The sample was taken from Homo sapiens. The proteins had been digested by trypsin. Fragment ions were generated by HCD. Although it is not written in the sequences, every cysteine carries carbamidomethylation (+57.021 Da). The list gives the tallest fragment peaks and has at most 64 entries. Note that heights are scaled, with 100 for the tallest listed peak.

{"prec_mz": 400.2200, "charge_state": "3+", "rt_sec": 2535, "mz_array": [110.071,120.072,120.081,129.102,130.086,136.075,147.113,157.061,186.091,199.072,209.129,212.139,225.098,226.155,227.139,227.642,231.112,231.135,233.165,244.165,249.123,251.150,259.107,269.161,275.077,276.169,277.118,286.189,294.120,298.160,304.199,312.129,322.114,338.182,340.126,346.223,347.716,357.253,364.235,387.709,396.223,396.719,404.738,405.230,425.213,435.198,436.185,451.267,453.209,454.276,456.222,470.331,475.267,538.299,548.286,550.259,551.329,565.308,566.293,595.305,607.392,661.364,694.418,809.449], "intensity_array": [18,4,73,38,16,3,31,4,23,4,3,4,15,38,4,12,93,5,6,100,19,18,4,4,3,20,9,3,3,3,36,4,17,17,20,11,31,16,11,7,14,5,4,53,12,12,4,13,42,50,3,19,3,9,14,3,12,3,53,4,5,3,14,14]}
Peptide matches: {"EFLN[Deamidated]SHLLPK": "99%"}
PTMs: deamidation on N4 | Molecular formula: C56H87N13O16 | Calculated monoisotopic mass: 1197.6394 Da | Organism: Homo sapiens | Observed mass: 1197.638 Da | Residues whose order the peaks leave open: E1-F2
Fragment matches: y(2) = 244.165, immonium F = 120.081, y(7)(2+) = 405.230, LN[Deamidated]SH internal = 453.209, y(1)-18 = 129.102, y(2)-18 = 226.155, y(5)(2+) = 304.199, y(1) = 147.113, y(6)(2+) = 347.716, N[Deamidated]SH internal = 340.126, y(4) = 470.331, a(2) = 249.123, HL internal = 251.150, immonium H = 110.071, N[Deamidated]SH-18 internal = 322.114, SHL internal = 338.182, y(3) = 357.253, y(1)-17 = 130.086, SH internal = 225.098, y(7)-18(2+) = 396.223, y(7) = 809.449, y(6) = 694.418, SHLL internal = 451.267, HLL internal = 364.235, b(2) = 277.118, y(5) = 607.392, y(7)-17(2+) = 396.719, b(2)-18 = 259.107, y(2)-17 = 227.139